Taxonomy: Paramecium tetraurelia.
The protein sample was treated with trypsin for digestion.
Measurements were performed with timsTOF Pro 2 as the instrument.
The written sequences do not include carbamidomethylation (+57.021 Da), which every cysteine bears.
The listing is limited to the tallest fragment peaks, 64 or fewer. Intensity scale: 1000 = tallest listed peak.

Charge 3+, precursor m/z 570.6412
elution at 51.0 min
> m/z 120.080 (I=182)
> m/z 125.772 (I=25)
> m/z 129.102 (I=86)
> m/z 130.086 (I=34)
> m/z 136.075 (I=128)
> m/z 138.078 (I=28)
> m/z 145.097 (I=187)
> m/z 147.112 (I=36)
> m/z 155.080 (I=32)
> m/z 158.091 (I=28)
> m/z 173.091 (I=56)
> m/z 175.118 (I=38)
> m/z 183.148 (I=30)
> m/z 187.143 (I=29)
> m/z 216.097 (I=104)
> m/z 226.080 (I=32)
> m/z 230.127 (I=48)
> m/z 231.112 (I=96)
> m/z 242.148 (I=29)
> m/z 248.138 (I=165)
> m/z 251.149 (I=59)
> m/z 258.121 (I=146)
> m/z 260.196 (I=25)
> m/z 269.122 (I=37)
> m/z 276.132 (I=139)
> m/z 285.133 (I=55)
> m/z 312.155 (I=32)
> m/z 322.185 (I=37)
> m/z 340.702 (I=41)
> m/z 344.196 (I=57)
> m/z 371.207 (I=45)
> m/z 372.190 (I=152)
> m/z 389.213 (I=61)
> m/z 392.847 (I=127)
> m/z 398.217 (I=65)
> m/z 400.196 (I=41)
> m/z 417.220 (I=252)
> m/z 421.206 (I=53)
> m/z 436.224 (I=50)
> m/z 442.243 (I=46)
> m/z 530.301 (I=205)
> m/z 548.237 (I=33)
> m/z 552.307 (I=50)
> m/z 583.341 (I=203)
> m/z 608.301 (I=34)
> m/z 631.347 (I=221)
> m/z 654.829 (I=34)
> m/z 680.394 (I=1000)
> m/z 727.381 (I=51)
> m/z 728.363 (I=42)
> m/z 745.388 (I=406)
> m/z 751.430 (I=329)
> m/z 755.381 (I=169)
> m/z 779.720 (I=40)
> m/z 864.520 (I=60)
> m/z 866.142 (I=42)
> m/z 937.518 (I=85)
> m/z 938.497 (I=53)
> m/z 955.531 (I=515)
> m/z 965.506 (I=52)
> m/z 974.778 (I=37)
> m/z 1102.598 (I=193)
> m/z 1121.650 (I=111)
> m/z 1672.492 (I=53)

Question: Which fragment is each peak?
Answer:
imm. F 120.08
a2 145.10
b2-H2O 155.08
y1-NH3 158.09
b2 173.09
y1 175.12
internal-TN 216.10
internal-LH 251.15
b3-H2O 269.12
internal-HF 285.13
internal-ALH 322.19
internal-LHF 398.22
y3-NH3 400.20
y3 417.22
y4 530.30
b6 608.30
y5 631.35
y6-H2O 727.38
y6-NH3 728.36
y6 745.39
b7 755.38
y8-H2O 937.52
y8-NH3 938.50
y8 955.53
b9 965.51
y9 1102.60

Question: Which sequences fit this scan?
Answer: ATNALHFPLNTLNQR
Match confidence: 0.99
Apparently also in the isolation window: QFIAPPPELK, 2+, precursor 570.33. Ions: y1 147.11, y2 260.20, b2 276.13, y5 583.34, y6 680.39, y7 751.43, y8 864.52